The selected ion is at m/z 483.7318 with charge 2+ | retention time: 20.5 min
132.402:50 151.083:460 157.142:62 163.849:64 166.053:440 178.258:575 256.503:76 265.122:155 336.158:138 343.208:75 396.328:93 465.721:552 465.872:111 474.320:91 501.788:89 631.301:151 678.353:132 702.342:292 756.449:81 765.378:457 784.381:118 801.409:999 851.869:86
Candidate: NSSKDVAVM(ox)
Estimated confidence: 99%
PTMs: oxidation on M9; Formula: C38H67N11O16S; Mass error: +0.3 ppm; Share of listed intensity explained: 54%; Cleavages seen: 5 of 8; Protein: Coatomer subunit alpha (COPA, P53621); Position in protein: 347-355; Species: Homo sapiens; Precursor neutral mass: 965.449 Da; Residues whose order the peaks leave open: N1-S2, K4-V6
Labelled peaks:
b8: 801.409
y7: 765.378
y1: 166.053
b7: 702.342
y2: 265.122
b6: 631.301
y3: 336.158
y6: 678.353
b8-NH3: 784.381

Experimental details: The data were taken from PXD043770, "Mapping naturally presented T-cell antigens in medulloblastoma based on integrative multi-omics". Source organism: Homo sapiens. Experimental condition: material: brain tumor tissue; clinical group: medulloblastoma; extract: HLA class I immunoprecipitation (W6/32). Undigested sample; no protease applied. Setup: Orbitrap Fusion Lumos, CID.